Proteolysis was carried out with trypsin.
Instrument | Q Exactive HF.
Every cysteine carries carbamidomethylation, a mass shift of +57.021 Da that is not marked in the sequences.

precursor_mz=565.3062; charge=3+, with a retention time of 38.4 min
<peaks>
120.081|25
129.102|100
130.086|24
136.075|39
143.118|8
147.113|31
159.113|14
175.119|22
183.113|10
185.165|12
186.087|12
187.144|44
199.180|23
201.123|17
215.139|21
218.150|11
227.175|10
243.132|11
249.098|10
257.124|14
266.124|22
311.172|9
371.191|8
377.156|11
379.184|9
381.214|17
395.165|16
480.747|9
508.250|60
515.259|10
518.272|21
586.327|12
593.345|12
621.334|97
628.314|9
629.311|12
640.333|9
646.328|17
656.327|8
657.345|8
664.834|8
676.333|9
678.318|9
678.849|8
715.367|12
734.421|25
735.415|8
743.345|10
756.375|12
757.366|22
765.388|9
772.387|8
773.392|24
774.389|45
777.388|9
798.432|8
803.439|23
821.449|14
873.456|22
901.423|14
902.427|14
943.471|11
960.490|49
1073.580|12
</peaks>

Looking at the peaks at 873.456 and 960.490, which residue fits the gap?
With a residue mass of 87.032, serine (S) matches the gap of 87.034.

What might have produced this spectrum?
HQELLISVQQHYAK
Estimated probability: 99%
Runners-up: none

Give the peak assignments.
y1 147.113; y2 218.150; y3 381.214; y4 518.272; y5 646.328; y6 774.389; y7 873.456; y8 960.490; y8^2+ 480.747; y9 1073.580; b2 266.124; b3 395.165; b4 508.250; b5 621.334; b5^2+ 311.172; b6 734.421; b7 821.449; b11^2+ 657.345; y1-H2O 129.102; y1-NH3 130.086; y2-NH3 201.123; y6-NH3 757.366; y6-NH3^2+ 379.184; b2-NH3 249.098; b3-H2O 377.156; b7-H2O 803.439; b13-H2O^2+ 765.388; internal-LL-CO 199.180; internal-EL-CO 215.139; internal-LL 227.175; internal-EL 243.132; internal-QQ 257.124; internal-QEL 371.191; Y immonium 136.075

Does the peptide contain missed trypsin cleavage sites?
No missed cleavages.

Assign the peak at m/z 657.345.
m/z 657.345: b11^2+, the first 11 residues (HQELLISVQQH), charge 2+.

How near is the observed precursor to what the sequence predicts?
m/z (calc) = 565.3055; error = +1.2 ppm.

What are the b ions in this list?
b2, b3, b4, b5, b6, b7 and b11.